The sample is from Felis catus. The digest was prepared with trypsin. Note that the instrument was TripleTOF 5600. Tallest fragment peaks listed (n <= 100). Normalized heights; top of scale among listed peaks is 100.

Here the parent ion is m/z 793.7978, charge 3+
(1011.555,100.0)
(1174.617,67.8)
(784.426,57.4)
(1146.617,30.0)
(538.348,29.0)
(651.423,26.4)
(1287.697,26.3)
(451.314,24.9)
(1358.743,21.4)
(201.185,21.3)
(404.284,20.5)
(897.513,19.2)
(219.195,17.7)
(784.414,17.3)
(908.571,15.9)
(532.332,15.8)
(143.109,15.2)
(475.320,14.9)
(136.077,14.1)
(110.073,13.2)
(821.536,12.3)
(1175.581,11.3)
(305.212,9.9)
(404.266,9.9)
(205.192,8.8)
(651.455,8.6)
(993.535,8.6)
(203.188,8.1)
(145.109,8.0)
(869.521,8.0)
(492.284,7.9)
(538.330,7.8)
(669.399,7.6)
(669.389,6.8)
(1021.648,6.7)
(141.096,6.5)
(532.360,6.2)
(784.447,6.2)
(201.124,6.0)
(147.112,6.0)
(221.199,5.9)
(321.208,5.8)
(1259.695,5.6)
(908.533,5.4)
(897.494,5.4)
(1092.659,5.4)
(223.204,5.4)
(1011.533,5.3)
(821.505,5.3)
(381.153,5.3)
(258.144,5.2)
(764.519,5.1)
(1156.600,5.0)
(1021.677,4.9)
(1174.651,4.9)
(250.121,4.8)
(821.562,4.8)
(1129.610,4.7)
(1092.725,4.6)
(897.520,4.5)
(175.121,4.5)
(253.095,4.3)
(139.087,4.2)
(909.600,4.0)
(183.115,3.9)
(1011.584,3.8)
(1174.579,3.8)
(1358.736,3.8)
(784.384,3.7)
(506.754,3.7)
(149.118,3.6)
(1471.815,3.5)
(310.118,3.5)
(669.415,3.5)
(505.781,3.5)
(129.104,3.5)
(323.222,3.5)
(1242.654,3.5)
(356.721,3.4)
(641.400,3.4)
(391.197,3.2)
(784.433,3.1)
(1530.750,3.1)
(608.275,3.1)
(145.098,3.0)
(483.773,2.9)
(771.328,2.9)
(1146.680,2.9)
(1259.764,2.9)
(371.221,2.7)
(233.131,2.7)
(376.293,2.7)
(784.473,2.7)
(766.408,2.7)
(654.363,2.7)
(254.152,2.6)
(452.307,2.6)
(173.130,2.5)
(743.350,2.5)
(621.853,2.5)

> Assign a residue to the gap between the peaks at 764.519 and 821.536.
Gap: 57.017 | Match: glycine (G) | Residue mass: 57.021

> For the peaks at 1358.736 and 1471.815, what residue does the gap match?
Measured gap 113.079 versus residue mass 113.084: a match to leucine or isoleucine (L/I).

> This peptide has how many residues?
The peptide is 17 residues long.

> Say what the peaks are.
451.314 = y1+ +K[iTRAQ8plex]; 538.348 = y2+ +S; 651.423 = y3+ +L; 764.519 = y4+ +I; 821.536 = y5+ +G; 908.571 = y6+ +S; 1021.648 = y7+ +L; 404.284 = b1+ +[iTRAQ8plex]-V; 475.320 = b2+ +A; 532.332 = b3+ +G; 669.399 = b4+ +H; 784.426 = b5+ +D; 897.513 = b6+ +I; 1011.555 = b7+ +N; 1174.617 = b8+ +Y; 1287.697 = b9+ +L; 1358.736 = b10+ +A; 1471.815 = b11+ +L; 538.330 = y8-NH3++; 766.408 = b5-H2O+; 993.535 = b7-H2O+; 1156.600 = b8-H2O+; 376.293 = a1+; 641.400 = a4+; 1146.617 = a8+; 173.130 = LS-CO internal; 201.124 = LS internal; 253.095 = HD internal; 258.144 = LSG internal; 381.153 = AGHD internal; 391.197 = INY internal; 110.073 = immonium H; 136.077 = immonium Y; 305.212 = whole tag

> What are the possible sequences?
[iTRAQ8plex]-VAGHDINYLALSGILSK[iTRAQ8plex]
Conf.: confident

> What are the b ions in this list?
b1, b2, b3, b4, b5, b6, b7, b8, b9, b10 and b11.

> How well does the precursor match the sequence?
With a calculated m/z of 793.8000, the error comes to -2.8 ppm.